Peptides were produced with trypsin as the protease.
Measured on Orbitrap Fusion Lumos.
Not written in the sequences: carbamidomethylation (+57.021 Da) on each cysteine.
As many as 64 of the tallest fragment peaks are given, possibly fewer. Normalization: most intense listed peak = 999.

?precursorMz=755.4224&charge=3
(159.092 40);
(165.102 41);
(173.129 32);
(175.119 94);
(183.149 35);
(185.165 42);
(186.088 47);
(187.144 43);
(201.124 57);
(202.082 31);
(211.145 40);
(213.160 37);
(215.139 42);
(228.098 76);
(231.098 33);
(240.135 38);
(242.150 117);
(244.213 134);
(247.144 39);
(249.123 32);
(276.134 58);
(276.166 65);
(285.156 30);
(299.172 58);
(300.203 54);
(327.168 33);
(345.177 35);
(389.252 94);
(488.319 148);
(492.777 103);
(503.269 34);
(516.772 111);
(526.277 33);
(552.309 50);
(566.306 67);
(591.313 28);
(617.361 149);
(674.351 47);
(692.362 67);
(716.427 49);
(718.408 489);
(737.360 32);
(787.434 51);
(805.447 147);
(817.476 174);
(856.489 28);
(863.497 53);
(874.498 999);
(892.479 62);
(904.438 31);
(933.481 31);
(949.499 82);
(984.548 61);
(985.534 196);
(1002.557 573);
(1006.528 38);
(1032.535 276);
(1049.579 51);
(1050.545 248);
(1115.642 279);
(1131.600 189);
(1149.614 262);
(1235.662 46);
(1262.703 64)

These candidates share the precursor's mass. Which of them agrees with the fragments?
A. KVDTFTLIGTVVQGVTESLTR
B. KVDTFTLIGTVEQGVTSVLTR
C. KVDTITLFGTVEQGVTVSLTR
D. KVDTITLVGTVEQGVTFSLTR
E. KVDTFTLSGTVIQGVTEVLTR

E

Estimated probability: 99%
Labelled peaks:
mz,ion
173.129,internal LS-CO
175.119,y(1)+
185.165,internal VI-CO
186.088,internal QG
187.144,internal TL-CO
201.124,internal LS
211.145,b(2)-NH3+
213.160,internal VI
215.139,internal TL
231.098,internal TE
242.150,internal IQ
249.123,internal TF
276.166,y(2)+
285.156,internal QGV
299.172,internal IQG
345.177,internal SGTV
389.252,y(3)+
488.319,y(4)+
492.777,y(9)-H2O++
516.772,b(10)-H2O++
566.306,b(11)-H2O++
591.313,b(5)+
617.361,y(5)+
674.351,b(6)-H2O+
692.362,b(6)+
718.408,y(6)+
787.434,b(7)-H2O+
805.447,b(7)+
817.476,y(7)+
856.489,y(8)-H2O+
874.498,y(8)+
892.479,b(8)+
949.499,b(9)+
984.548,y(9)-H2O+
985.534,y(9)-NH3+
1002.557,y(9)+
1032.535,b(10)-H2O+
1050.545,b(10)+
1115.642,y(10)+
1131.600,b(11)-H2O+
1149.614,b(11)+
1262.703,b(12)+